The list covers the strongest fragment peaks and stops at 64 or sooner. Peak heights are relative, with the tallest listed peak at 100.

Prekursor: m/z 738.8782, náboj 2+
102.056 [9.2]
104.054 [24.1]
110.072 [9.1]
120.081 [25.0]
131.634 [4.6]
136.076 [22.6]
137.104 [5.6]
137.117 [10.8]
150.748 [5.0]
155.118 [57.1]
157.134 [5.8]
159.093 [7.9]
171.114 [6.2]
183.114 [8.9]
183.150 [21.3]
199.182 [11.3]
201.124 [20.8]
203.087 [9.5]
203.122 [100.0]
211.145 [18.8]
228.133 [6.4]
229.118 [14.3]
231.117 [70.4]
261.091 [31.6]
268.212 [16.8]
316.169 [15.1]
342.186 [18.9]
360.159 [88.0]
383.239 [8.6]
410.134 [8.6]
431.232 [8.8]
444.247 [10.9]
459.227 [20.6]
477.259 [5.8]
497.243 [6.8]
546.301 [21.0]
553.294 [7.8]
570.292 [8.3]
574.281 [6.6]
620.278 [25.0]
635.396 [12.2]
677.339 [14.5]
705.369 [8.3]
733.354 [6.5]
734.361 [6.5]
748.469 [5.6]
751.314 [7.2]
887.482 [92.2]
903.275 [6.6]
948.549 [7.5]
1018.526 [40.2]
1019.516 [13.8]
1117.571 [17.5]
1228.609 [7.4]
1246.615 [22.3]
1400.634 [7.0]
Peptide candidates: {"VMEVMPLMYDLK[+8.0142]": 0.99}
Modified residues: a heavy SILAC label on K12; Calculated mass: 1475.7318 Da; Precursor error: +6.8 ppm; Matched intensity: 70%; Bond coverage: 8 of 11; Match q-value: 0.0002; Stretches of unproven order: V1-M2, P6-L7, L11-K12
Peak labels: E immonium = 102.056 | M immonium = 104.054 | Y immonium = 136.076 | y1-H2O+ = 137.117 | int PL-CO = 183.150 | int EV-CO = 201.124 | a2+ = 203.122 | int PL = 211.145 | int EV = 229.118 | b2+ = 231.117 | int ME = 261.091 | y2+ = 268.212 | int MPL = 342.186 | b3+ = 360.159 | y3+ = 383.239 | a4+ = 431.232 | y7++ = 444.247 | b4+ = 459.227 | y4+ = 546.301 | int PLMYD = 620.278 | y5+ = 677.339 | y7+ = 887.482 | y8+ = 1018.526 | y10-H2O+ = 1228.609 | y10+ = 1246.615

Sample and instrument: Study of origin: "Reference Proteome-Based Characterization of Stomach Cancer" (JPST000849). This sample is of Homo sapiens origin. Experimental condition: strain: SNU-16; material: cells; health: stomach cancer; fraction: fraction 6. Protease: trypsin. Spectra were acquired by HCD fragmentation; the instrument was Q Exactive.